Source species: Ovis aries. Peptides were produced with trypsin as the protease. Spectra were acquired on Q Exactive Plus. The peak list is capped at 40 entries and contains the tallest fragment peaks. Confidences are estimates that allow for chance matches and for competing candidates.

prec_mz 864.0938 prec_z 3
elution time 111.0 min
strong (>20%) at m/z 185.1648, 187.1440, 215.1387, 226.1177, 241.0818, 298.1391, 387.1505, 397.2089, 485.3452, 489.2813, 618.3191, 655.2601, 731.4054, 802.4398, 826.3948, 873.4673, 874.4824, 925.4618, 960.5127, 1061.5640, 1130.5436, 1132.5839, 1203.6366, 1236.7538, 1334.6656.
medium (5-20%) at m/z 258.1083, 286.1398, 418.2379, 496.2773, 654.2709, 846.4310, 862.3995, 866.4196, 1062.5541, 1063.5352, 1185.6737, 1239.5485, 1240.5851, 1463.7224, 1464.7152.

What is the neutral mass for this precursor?
Subtract 1.00728 from the m/z and multiply the result by 3: 2589.260 Da.

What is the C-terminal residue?
It is arginine (R).

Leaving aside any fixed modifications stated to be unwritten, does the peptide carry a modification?
No, none.

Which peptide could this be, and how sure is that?
QEELGDLVDKEMAATSAAIEAATAR (confident, 99%)

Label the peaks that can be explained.
241.08,b2-NH3
258.11,b2
286.14,int. LGD
387.15,b3
418.24,y4
489.28,y5
618.32,y6
654.27,b6-H2O
655.26,b6-NH3
731.41,y7
802.44,y8
866.42,b8-H2O
873.47,y9
960.51,y10
1061.56,y11
1132.58,y12
1203.64,y13
1334.67,y14
1463.72,y15
1464.72,y15 M+1

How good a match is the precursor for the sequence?
The calculated value is m/z 864.0937, and the resulting error is +0.1 ppm.

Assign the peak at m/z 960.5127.
The peak at m/z 960.5127 is y10: the last 10 residues (SAAIEAATAR), charge 1+.